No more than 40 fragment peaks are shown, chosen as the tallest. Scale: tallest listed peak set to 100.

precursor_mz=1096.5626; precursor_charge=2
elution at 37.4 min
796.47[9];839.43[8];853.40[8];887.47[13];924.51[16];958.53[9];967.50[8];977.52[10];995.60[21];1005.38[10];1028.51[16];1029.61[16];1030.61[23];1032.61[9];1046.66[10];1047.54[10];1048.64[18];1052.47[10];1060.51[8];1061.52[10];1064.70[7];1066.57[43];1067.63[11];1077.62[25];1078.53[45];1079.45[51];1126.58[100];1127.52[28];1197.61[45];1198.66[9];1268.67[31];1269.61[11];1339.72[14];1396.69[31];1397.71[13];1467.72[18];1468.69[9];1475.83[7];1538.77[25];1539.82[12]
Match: AVGAAGAGVAAGAAAPAAGLGADGGANR (confidence 90%)
Modifications: none | Precursor error: +0.6 ppm | Bonds covered: 10 of 27 | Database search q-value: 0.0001 | Taxon: Chlamydomonas reinhardtii | Observed mass: 2191.111 Da | Order taken from the database: A1-V9, P16-A17, G19-L20, G21-R28
Interpreted peaks:
* 887.47 = y10
* 958.53 = y11 +A
* 1126.58 = y13 +PA
* 1197.61 = y14 +A
* 1268.67 = y15 +A
* 1339.72 = y16 +A
* 1396.69 = y17 +G
* 1467.72 = y18 +A
* 1538.77 = y19 +A
* 796.47 = b11
* 853.40 = b12 +G
* 924.51 = b13 +A
* 995.60 = b14 +A
* 1066.57 = b15 +A
* 1475.83 = b20
* 977.52 = b14-H2O
* 1048.64 = b15-H2O
* 967.50 = a14
* 1067.63 = b15 13C
* 1127.52 = y13 13C
* 1198.66 = y14 13C
* 1269.61 = y15 13C
* 1397.71 = y17 13C
* 1468.69 = y18 13C
* 1539.82 = y19 13C

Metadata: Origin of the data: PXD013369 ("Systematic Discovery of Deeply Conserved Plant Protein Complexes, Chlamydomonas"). The analysed material came from Chlamydomonas reinhardtii. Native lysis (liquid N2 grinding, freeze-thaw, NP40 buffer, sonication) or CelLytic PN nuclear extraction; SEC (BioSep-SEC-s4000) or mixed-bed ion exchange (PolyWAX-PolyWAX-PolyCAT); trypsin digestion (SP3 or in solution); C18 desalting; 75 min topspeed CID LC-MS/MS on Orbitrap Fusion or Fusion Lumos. Sample conditions: run type: fraction series; material: whole cells; fraction: 50. The digestion used trypsin. The fragments were produced by CID. Low-resolution MS/MS; allow 0.5 m/z on fragment masses.